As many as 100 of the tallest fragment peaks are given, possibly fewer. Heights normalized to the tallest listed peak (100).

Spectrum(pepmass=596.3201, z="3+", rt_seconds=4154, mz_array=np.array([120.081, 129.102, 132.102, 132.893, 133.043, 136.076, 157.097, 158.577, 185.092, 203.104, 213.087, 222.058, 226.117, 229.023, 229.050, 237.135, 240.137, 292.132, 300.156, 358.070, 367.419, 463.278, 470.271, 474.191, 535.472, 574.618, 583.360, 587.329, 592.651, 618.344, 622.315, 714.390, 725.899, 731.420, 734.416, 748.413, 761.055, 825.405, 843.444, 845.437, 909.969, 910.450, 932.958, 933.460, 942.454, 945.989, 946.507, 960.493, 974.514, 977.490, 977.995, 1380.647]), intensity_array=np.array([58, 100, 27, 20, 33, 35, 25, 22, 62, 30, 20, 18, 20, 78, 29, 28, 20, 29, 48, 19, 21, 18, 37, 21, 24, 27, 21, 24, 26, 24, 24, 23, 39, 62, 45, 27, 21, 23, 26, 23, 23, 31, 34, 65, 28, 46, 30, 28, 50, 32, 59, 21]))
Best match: KNVQLTENEIRGLC[Carbamidomethyl]L
Probability correct: 0.99
Other contenders: -
PTMs: carbamidomethylation on C14
Calculated mass: 1785.9407 Da
Error: -1.3 ppm
Matched intensity: 24%
Cleavages seen: 7 of 14
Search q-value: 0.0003
Source protein: Serine/threonine-protein phosphatase PP1-alpha catalytic subunit (PPP1CA, P62136)
Protein's organism: Homo sapiens
Order not fixed by the main ion series: K1-Q4, T6-E7, N8-E9, R11-L13
What each peak is: {"y_6": 731.420, "y_8": 974.514, "b_4": 470.271, "imm. C(cam)": 133.043, "b_8-NH3": 910.450, "y_2": 292.132, "b_13++": 748.413, "y_1": 132.102, "y_7-NH3": 843.444, "y_5": 618.344, "y_6-NH3": 714.390, "b_5": 583.360, "b_2-NH3": 226.117}

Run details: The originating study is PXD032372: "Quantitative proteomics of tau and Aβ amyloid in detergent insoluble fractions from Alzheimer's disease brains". In terms of species, the sample is from Homo sapiens. The sample: material: frontal cortex; clinical group: Alzheimer's disease. The protein sample was treated with Lys-N for digestion. Run on Orbitrap Eclipse, fragmented with HCD.